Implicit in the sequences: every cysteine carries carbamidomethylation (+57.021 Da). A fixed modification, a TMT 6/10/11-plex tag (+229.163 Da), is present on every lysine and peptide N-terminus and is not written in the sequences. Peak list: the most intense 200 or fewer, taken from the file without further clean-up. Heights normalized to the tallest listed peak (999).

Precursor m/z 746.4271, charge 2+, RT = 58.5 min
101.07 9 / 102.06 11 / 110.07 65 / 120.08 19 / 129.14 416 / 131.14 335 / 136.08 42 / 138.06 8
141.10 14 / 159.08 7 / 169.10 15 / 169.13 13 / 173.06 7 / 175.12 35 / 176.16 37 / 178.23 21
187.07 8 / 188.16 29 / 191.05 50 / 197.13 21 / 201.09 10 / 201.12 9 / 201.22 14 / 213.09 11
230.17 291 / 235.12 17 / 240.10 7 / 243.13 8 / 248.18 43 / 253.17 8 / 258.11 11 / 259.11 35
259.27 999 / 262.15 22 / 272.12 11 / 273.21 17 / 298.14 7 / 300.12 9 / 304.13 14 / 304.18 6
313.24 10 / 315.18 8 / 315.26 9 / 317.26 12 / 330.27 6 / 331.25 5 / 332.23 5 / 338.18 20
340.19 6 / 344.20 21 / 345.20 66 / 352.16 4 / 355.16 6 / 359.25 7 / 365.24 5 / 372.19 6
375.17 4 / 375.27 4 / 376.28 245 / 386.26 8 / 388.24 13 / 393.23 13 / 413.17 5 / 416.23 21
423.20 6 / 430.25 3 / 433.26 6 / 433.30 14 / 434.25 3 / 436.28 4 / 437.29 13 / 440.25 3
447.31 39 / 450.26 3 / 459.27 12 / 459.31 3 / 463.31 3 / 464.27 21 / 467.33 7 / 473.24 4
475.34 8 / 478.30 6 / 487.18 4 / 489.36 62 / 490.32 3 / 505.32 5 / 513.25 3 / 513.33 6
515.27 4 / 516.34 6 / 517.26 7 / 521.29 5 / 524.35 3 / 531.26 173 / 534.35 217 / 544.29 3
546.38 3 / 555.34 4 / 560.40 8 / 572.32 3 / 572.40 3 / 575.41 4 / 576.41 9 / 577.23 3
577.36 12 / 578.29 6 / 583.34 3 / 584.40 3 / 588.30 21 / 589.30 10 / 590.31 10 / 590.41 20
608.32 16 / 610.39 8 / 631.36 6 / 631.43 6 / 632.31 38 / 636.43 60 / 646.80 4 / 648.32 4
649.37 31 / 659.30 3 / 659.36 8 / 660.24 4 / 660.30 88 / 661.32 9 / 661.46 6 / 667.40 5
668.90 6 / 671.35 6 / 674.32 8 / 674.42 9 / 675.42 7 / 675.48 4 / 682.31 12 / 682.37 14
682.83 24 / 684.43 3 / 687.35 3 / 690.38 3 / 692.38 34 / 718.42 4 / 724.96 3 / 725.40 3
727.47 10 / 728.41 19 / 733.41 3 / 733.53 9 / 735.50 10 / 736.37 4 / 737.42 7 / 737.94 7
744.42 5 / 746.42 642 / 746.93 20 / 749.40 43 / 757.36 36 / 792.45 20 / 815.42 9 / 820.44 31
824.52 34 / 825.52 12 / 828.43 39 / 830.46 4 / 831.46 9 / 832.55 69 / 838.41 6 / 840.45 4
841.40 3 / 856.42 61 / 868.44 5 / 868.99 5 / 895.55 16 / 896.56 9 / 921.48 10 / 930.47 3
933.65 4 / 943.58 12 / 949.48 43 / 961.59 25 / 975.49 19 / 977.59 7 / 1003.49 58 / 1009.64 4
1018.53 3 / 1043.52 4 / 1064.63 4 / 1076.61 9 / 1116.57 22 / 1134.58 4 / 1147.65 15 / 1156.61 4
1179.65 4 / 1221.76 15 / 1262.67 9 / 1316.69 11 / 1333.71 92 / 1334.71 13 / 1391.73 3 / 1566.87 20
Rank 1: DADEPVFIK
Estimated probability: 99%
Modifications: only the fixed ones
Chemical formula: C63[13C]8H112N12[15N]2O20
Calculated mass: 1490.8386 Da
Precursor mass error: +0.7 ppm
Cleavages seen: 8 of 8
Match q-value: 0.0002
Protein match: Uncharacterized protein YgxA (ygxA, Q04385)
Organism: Bacillus subtilis
Precursor neutral mass: 1490.840 Da
Peak identities:
| m/z | ion |
|---|---|
| 102.06 | imm(E) |
| 120.08 | imm(F) |
| 129.14 | reporter |
| 131.14 | reporter |
| 230.17 | whole tag |
| 344.20 | internal-PVF |
| 345.20 | b1 |
| 359.25 | y1-17 |
| 376.28 | y1 |
| 388.24 | a2 |
| 413.17 | internal-ADEP |
| 416.23 | b2 |
| 473.24 | internal-EPVF |
| 489.36 | y2 |
| 513.25 | b3-18 |
| 531.26 | b3 |
| 632.31 | a4 |
| 636.43 | y3 |
| 660.30 | b4 |
| 735.50 | y4 |
| 737.42 | precursor-18^2 |
| 746.42 | precursor^2 |
| 746.93 | precursor^2 13C |
| 757.36 | b5 |
| 828.43 | a6 |
| 832.55 | y5 |
| 838.41 | b6-18 |
| 856.42 | b6 |
| 943.58 | y6-18 |
| 961.59 | y6 |
| 975.49 | a7 |
| 1003.49 | b7 |
| 1076.61 | y7 |
| 1116.57 | b8 |
| 1147.65 | y8 |

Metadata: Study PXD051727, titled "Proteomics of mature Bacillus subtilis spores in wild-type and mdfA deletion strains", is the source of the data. Source species: Bacillus subtilis PY79. The sample: strain: PY79; material: mature spores; extract: high pH reversed-phase peptide fraction; fraction: 2. Proteolytic enzyme: trypsin. Run on Orbitrap Fusion.